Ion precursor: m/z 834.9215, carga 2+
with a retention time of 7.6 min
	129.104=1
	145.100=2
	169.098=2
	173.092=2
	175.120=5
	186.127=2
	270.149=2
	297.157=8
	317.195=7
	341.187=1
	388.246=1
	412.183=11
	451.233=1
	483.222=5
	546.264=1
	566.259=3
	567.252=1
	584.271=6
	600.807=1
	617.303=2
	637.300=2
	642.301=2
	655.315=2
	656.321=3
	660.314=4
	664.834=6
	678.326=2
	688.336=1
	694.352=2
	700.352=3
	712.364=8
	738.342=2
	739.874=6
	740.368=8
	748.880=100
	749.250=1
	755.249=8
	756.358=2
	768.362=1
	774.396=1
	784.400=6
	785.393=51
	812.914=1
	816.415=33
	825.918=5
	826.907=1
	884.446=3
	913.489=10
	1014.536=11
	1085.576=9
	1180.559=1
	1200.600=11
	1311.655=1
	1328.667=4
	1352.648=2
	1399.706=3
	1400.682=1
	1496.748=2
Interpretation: TAPAQDATKPAANDAAR - almost certain, 99%
Chemical formula: C68H113N23O26
Calculated mass: 1667.8227 Da
Mass error: +3.4 ppm
Backbone bonds with an ion: 14 of 16
Source protein: DUF697 domain-containing protein (DVU_2282, Q729R7)
Protein positions: 338-354
Observed mass: 1667.828 Da
Residues the ladder does not order: N13-D14
Fragment matches: a2 (145.100) | internal AP (169.098) | b2 (173.092) | y1 (175.120) | b3 (270.149) | internal PAQ (297.157) | y3 (317.195) | b4 (341.187) | internal PAQD (412.183) | b5-H2O (451.233) | internal PAQDA (483.222) | y5 (546.264) | b6-H2O (566.259) | b6 (584.271) | y12^2 (600.807) | y6 (617.303) | b7-H2O (637.300) | b7 (655.315) | y13-NH3^2 (656.321) | y13^2 (664.834) | y7 (688.336) | y14^2 (700.352) | b8-H2O (738.342) | y15-H2O^2 (739.874) | y15-NH3^2 (740.368) | y15^2 (748.880) | b8 (756.358) | y8-NH3 (768.362) | y16^2 (784.400) | y8 (785.393) | precursor-H2O^2 (825.918) | b9 (884.446) | y9 (913.489) | y10 (1014.536) | y11 (1085.576) | y12 (1200.600) | y13 (1328.667) | b14 (1352.648) | y14 (1399.706) | y15 (1496.748)

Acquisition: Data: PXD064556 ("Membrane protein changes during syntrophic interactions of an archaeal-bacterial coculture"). The study covers Nitratidesulfovibrio vulgaris str. Hildenborough and Methanococcus maripaludis S2. Sample details: material: whole cells; medium: CCMA medium, anaerobic, 37 °C; time: stationary phase. Enzymatic digestion was performed using trypsin. Measured on Orbitrap Exploris 480 (HCD).